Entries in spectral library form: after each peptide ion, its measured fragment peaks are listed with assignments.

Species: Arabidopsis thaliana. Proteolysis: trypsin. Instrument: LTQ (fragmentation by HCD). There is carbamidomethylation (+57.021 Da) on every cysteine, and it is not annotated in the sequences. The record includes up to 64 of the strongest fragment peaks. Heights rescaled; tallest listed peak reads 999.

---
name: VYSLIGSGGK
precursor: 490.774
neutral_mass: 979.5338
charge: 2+
msms:
  101.072: 56
  102.055: 75
  104.053: 209
  110.071: 167
  115.050: 68  # int. GG
  120.081: 254
  129.102: 475  # y1-H2O
  130.065: 89
  130.086: 146  # y1-NH3
  136.075: 999  # Y immonium
  141.102: 55
  143.117: 51
  147.112: 304  # y1
  157.060: 260
  157.097: 58
  157.133: 73
  159.090: 56
  159.112: 54
  173.128: 101  # int. SL-CO
  175.070: 189
  175.089: 65
  175.119: 260
  183.149: 85
  185.128: 68
  187.106: 50  # y2-NH3
  197.128: 70
  199.180: 69
  201.123: 98  # int. SL
  202.082: 127  # int. GSG
  203.066: 231
  211.144: 156
  215.138: 101
  216.096: 51
  226.119: 58
  235.144: 615  # a2
  246.181: 138
  249.121: 51
  260.086: 109
  261.156: 118  # y3
  262.151: 150
  263.138: 202  # b2
  265.116: 50
  295.140: 69
  306.144: 105
  313.150: 135
  332.161: 74  # b3-H2O
  347.228: 79
  348.188: 92  # y4
  360.154: 56
  405.209: 259  # y5
  459.221: 65
  494.299: 88
  518.293: 226  # y6
  536.312: 53
  621.301: 55
  623.340: 256
  631.376: 86  # y7
  664.380: 54
  667.371: 61
  718.409: 471  # y8
  756.330: 54
  779.431: 214
  780.445: 62
  881.471: 118  # y9
Confidence: 99%

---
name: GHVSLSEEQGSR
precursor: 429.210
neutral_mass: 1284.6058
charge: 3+
msms:
  101.071: 105  # Q immonium
  102.055: 439  # E immonium
  110.071: 999  # H immonium
  120.081: 503
  127.086: 103
  129.102: 835
  130.086: 364
  131.081: 93
  136.076: 234
  147.113: 832
  158.069: 209
  158.092: 105  # y1-NH3
  159.076: 99
  171.113: 97
  173.128: 102
  175.119: 393  # y1
  181.109: 188
  184.108: 125
  186.063: 299
  195.088: 172  # b2
  199.071: 104
  204.098: 101
  204.134: 99
  209.104: 372
  212.102: 91
  217.081: 99
  223.107: 94
  226.119: 123
  244.165: 319
  260.196: 255
  276.169: 95
  294.155: 96  # b3
  294.187: 96
  299.681: 161
  300.154: 139
  319.172: 360  # y3
  323.173: 147
  331.198: 161
  341.017: 120
  351.175: 93
  359.028: 345
  371.699: 147
  373.678: 170
  381.187: 105  # b4
  383.658: 152
  397.119: 242
  411.695: 109
  413.217: 97
  439.229: 120
  447.230: 286  # y4
  450.249: 93
  476.264: 98  # b5-H2O
  516.297: 272
  563.295: 93  # b6-H2O
  564.290: 191
  570.271: 143
  576.275: 142  # y5
  581.305: 119  # b6
  598.357: 110
  624.243: 134
  645.339: 239
  649.373: 156
  699.311: 94
  720.417: 134
Confidence: 99%

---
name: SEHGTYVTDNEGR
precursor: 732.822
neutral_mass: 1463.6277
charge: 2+
msms:
  110.071: 675  # H immonium
  129.102: 38
  138.066: 52
  147.113: 32
  156.076: 55
  159.076: 45  # int. GT
  159.113: 30
  175.119: 116  # y1
  189.087: 80  # a2
  195.087: 258  # int. HG
  217.082: 49  # b2
  232.140: 197  # y2
  260.197: 53
  267.108: 49  # int. EH
  295.104: 36
  296.136: 71  # int. HGT
  304.160: 44
  318.119: 66
  336.129: 309  # b3-H2O
  352.124: 65
  354.140: 486  # b3
  357.212: 30
  375.223: 37
  383.165: 40  # a4
  411.161: 181  # b4
  472.204: 44
  473.203: 86
  475.225: 294  # y4
  476.171: 79
  494.198: 79  # b5-H2O
  512.209: 159  # b5
  558.270: 37
  563.211: 33
  586.287: 39
  590.252: 79  # y5
  615.778: 290  # y11-H2O(2+)
  624.783: 999  # y11(2+)
  635.274: 185
  647.280: 37  # a6
  657.260: 74  # b6-H2O
  666.858: 67
  671.789: 51
  675.272: 104  # b6
  680.296: 33  # y12-H2O(2+)
  688.378: 38
  689.304: 36  # y12(2+)
  691.299: 317  # y6
  705.803: 30
  706.293: 75
  714.378: 100
  715.371: 64
  723.814: 253  # precursor-H2O(2+)
  774.341: 125  # b7
  790.368: 273  # y7
  933.451: 36
  949.472: 37
  953.432: 316  # y8
  990.423: 32  # b9
  1036.464: 44  # y9-H2O
  1050.500: 59
  1054.479: 250  # y9
  1093.494: 65  # y10-H2O
  1111.500: 755  # y10
  1248.559: 40  # y11
Confidence: 99%